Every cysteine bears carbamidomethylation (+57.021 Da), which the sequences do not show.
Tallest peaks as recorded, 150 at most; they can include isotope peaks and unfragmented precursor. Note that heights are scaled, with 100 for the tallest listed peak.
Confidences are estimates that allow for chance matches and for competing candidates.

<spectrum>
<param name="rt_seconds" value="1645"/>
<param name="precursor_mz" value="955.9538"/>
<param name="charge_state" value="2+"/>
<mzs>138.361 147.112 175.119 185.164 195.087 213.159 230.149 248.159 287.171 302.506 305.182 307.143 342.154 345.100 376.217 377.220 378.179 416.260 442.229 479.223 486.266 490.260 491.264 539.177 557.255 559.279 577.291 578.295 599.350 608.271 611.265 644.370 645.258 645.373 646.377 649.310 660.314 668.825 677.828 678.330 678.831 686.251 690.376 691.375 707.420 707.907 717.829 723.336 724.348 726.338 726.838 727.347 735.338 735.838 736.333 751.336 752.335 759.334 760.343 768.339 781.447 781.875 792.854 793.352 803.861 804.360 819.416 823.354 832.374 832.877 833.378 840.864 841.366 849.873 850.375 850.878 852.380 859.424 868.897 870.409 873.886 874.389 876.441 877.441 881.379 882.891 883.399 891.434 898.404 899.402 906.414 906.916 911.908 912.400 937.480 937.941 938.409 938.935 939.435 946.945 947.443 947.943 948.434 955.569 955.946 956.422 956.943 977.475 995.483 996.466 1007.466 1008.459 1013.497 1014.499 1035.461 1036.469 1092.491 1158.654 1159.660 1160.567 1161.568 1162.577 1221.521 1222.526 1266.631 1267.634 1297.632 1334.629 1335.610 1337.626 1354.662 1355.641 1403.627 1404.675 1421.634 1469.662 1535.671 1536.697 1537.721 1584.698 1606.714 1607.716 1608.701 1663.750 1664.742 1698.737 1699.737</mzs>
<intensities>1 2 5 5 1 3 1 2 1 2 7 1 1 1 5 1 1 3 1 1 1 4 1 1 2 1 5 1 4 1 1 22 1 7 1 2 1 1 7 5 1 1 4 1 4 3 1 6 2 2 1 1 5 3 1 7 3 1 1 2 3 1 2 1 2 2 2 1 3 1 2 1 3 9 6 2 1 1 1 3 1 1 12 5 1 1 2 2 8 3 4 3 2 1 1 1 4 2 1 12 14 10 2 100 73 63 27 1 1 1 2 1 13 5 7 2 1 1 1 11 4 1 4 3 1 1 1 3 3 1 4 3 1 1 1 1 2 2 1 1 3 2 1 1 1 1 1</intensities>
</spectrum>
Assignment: VINDDGHFHGELSNAGTK
How sure: very strong
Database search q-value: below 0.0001
From protein: Thioredoxin-like protein 1 (100114636, A0A7M7LK12)
Species: Nasonia vitripennis
Residues the ladder does not order: none
Peak assignments: 147.112 is y1+, 185.164 is a2+, 195.087 is int(GH), 213.159 is b2+, 230.149 is y2-H2O+, 248.159 is y2+, 287.171 is y3-H2O+, 305.182 is y3+, 342.154 is int(GHF), 345.100 is int(NDD), 376.217 is y4+, 377.220 is y4+ M+1, 442.229 is b4+, 490.260 is y5+, 491.264 is y5+ M+1, 557.255 is b5+, 559.279 is y6-H2O+, 577.291 is y6+, 578.295 is y6+ M+1, 611.265 is b11++, 649.310 is y12++, 668.825 is y13-H2O++, 677.828 is y13++, 678.330 is y13++ M+1, 678.831 is y13++ M+2, 690.376 is y7+, 691.375 is y7+ M+1, 723.336 is a7+, 726.338 is y14-H2O++, 726.838 is y14-H2O++ M+1, 735.338 is y14++, 735.838 is y14++ M+1, 736.333 is y14++ M+2, 751.336 is b7+, 752.335 is b7+ M+1, 759.334 is b14-H2O++, 768.339 is b14++, 792.854 is y15++, 793.352 is y15++ M+1, 803.861 is b15++, 804.360 is b15++ M+1, 819.416 is y8+, 832.374 is b16++, 832.877 is b16++ M+1, 840.864 is y16-H2O++, 841.366 is y16-NH3++, 849.873 is y16++, 850.375 is y16++ M+1, 850.878 is y16++ M+2, 870.409 is a8+, 873.886 is b17-H2O++, 874.389 is b17-NH3++, 876.441 is y9+, 877.441 is y9+ M+1, 881.379 is b8-NH3+, 882.891 is b17++, 898.404 is b8+, 899.402 is b8+ M+1, 906.414 is y17++, 906.916 is y17++ M+1, 946.945 is prec-H2O++, 947.443 is prec-H2O++ M+1, 947.943 is prec-H2O++ M+2, 955.946 is prec++, 995.483 is y10-H2O+, 996.466 is y10-NH3+, 1007.466 is a9+, 1013.497 is y10+, 1014.499 is y10+ M+1, 1035.461 is b9+, 1036.469 is b9+ M+1, 1092.491 is b10+, 1160.567 is y11+, 1161.568 is y11+ M+1, 1162.577 is y11+ M+2, 1221.521 is b11+, 1222.526 is b11+ M+1, 1297.632 is y12+, 1337.626 is y13-NH3+, 1354.662 is y13+, 1403.627 is b13-H2O+, 1421.634 is b13+, 1469.662 is y14+, 1535.671 is b14+, 1584.698 is y15+, 1606.714 is b15+, 1607.716 is b15+ M+1, 1663.750 is b16+, 1664.742 is b16+ M+1, 1698.737 is y16+, 1699.737 is y16+ M+1

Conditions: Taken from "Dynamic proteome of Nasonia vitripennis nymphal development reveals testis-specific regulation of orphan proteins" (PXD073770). The sample comes from Nasonia vitripennis. Digestion enzyme: trypsin. The instrument was Q Exactive HF.